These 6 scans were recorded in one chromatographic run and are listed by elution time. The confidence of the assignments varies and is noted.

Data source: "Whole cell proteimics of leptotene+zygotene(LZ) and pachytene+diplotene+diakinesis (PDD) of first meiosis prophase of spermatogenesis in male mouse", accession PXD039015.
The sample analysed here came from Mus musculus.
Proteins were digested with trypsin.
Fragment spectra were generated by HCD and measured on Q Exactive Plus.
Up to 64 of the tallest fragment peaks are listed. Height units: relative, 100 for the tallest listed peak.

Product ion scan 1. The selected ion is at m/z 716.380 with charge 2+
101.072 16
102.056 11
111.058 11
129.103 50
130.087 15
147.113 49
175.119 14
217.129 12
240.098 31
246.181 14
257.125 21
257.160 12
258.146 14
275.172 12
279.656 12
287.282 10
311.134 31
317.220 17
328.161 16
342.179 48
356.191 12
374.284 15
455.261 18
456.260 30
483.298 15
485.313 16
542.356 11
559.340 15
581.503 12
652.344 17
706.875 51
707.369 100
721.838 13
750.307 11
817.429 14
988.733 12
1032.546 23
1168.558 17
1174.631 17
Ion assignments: 101.072 is a1; 102.056 is Imm-E; 129.103 is y1-H2O; 130.087 is y1-NH3; 147.113 is y1; 240.098 is b2-NH3; 246.181 is y2; 257.125 is b2; 258.146 is internal KE; 311.134 is b3-NH3; 317.220 is y3; 328.161 is b3; 559.340 is y5; 706.875 is precursor-H2O^2; 707.369 is precursor-NH3^2; 817.429 is y7; 1032.546 is y9; 1168.558 is b11-NH3; 1174.631 is y11
Proposed sequence: QQAASKEELEAVK as its M+1 isotope (very strong)
Mods: none | Theoretical neutral mass: 1429.7413 Da | Intensity explained: 63%

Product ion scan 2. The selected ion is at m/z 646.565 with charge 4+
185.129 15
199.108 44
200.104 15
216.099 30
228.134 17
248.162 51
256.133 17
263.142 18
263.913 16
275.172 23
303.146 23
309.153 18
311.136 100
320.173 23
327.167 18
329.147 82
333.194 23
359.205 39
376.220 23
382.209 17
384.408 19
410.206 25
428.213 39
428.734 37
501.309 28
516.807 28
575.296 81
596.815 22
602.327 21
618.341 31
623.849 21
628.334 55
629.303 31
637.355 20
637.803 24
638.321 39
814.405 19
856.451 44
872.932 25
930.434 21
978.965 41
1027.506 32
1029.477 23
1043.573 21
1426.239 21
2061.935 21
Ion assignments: 311.136 is b3-H2O; 329.147 is b3; 410.206 is b4-H2O; 428.213 is b4; 501.309 is y4; 872.932 is y16^2; 930.434 is y17^2; 978.965 is y18^2; 1027.506 is y9; 1029.477 is y19^2
Proposed sequence: EAQVPTPDTGTDQSKPENGEPKEK as its M+1 isotope (strong)
Mods: none | Theoretical neutral mass: 2581.2144 Da | Intensity explained: 30% | From protein: Scm polycomb group protein like 2 (Scml2, B1AVB3)

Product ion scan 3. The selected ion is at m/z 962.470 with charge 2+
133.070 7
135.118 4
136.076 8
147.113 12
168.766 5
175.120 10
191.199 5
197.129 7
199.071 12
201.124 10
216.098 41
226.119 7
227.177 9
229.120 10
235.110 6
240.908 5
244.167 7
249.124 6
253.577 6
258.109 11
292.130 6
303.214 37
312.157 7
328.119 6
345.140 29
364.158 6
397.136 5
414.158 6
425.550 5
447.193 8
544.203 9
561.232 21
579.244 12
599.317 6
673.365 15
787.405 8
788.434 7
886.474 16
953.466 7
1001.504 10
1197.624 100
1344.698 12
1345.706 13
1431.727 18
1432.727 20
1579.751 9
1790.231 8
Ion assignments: 175.120 is y1; 197.129 is internal PV; 199.071 is b2-NH3; 216.098 is b2; 235.110 is internal FS; 258.109 is internal QE; 303.214 is y2; 312.157 is internal PVD; 328.119 is b3-NH3; 345.140 is b3; 561.232 is b5-H2O; 579.244 is b5; 599.317 is y11^2; 673.365 is y6; 787.405 is y7; 886.474 is y8; 953.466 is precursor-NH3^2; 1001.504 is y9; 1197.624 is y11; 1344.698 is y12; 1345.706 is y12 iso1; 1431.727 is y13; 1432.727 is y13 iso1
Proposed sequence: SQEFSFPVDVNPASDKR as its M+1 isotope (very strong)
Mods: none | Theoretical neutral mass: 1921.9170 Da | Intensity explained: 71% | From protein: Ankyrin repeat and KH domain containing 1 (Ankhd1, E9PUR0)

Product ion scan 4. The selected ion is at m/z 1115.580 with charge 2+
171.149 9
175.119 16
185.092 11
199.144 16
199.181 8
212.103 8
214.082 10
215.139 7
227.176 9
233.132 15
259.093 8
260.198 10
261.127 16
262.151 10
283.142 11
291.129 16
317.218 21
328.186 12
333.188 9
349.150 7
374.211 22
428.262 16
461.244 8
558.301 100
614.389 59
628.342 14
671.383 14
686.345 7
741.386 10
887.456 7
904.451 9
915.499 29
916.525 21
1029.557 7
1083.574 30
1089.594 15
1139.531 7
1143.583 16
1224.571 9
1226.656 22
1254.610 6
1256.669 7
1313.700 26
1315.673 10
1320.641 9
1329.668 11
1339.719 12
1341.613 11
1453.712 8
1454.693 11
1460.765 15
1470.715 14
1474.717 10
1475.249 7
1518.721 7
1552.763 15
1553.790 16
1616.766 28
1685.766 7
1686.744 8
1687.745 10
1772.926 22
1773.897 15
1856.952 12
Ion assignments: 171.149 is a2; 175.119 is y1; 199.144 is b2; 262.151 is y2; 328.186 is b3; 333.188 is y3; 461.244 is y4; 558.301 is y5; 671.383 is y6; 915.499 is y8; 1029.557 is y9; 1143.583 is y10; 1256.669 is y11; 1313.700 is y12; 1460.765 is y13; 1772.926 is y16
Proposed sequence: VVEEPNTFGLNNPFLPQASR as its M+1 isotope (strong)
Mods: none | Theoretical neutral mass: 2228.1226 Da | Intensity explained: 34%

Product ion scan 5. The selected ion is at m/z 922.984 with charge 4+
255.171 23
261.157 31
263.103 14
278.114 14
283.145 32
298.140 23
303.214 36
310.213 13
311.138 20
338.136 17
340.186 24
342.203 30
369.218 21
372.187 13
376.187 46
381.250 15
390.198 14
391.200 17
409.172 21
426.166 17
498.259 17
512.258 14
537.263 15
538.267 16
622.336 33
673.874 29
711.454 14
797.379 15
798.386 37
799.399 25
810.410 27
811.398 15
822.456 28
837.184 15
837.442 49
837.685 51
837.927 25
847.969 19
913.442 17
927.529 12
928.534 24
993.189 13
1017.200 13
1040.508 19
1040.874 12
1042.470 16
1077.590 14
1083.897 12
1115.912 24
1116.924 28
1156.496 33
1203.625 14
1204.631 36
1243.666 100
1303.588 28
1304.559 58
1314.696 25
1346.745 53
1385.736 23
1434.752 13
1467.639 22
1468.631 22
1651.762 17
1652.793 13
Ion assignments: 342.203 is b3; 622.336 is y10^2; 847.969 is y15^2; 928.534 is y7; 1017.200 is y28^3; 1040.874 is y29^3; 1083.897 is y30^3; 1243.666 is y10; 1314.696 is y11; 1385.736 is y12
Proposed sequence: VLEPEAAEEALEN[+0.9840]GPKDSLPVIAAPSMWTRPQIK as its M+1 isotope (moderate); VLEPEAAEEALENGPKDSLPVIAAPSMWTRPQIK as its M+2 isotope (very weak)
Deamidation and a 13C precursor both add about 1 Da.
From protein: Golgi resident protein GCP60 (Acbd3, Q8BMP6)

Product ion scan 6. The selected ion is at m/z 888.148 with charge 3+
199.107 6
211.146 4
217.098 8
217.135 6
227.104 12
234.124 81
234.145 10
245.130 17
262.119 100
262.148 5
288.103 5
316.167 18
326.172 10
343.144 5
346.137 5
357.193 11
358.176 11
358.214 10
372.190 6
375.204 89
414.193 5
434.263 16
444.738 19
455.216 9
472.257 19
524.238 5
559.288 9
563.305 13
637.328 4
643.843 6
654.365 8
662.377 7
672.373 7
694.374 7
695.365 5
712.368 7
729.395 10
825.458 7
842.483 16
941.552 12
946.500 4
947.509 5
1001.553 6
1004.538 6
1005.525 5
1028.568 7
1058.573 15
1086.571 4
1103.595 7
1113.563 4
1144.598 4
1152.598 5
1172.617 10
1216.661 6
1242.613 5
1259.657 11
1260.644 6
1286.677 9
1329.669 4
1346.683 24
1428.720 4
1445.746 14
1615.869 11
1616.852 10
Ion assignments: 199.107 is internal PE-CO; 211.146 is internal IP; 217.135 is internal PF-CO; 227.104 is internal PE; 234.124 is a2; 234.145 is y2; 245.130 is internal PF; 262.119 is b2; 326.172 is internal PEV; 346.137 is internal SSNG; 357.193 is b3-H2O; 358.176 is b3-NH3; 358.214 is internal FIP; 372.190 is internal NSLG; 375.204 is b3; 434.263 is y4; 444.738 is y8^2; 455.216 is internal PEVE; 472.257 is b4; 559.288 is internal PFINS; 563.305 is y5; 662.377 is y6; 672.373 is internal PFINSL; 1001.553 is y9; 1028.568 is b9-H2O; 1058.573 is y10; 1086.571 is b10-NH3; 1103.595 is b10; 1172.617 is y11; 1242.613 is y12-NH3; 1259.657 is y12; 1329.669 is y13-NH3; 1346.683 is y13; 1428.720 is y14-NH3; 1445.746 is y14; 1615.869 is y16
Proposed sequence: NFIPFINSLGIVSSNGLPEVESLSK as its M+1 isotope (very strong)
Mods: none | Theoretical neutral mass: 2660.4061 Da | Intensity explained: 75% | From protein: Retinoblastoma-associated protein (Rb1, P13405)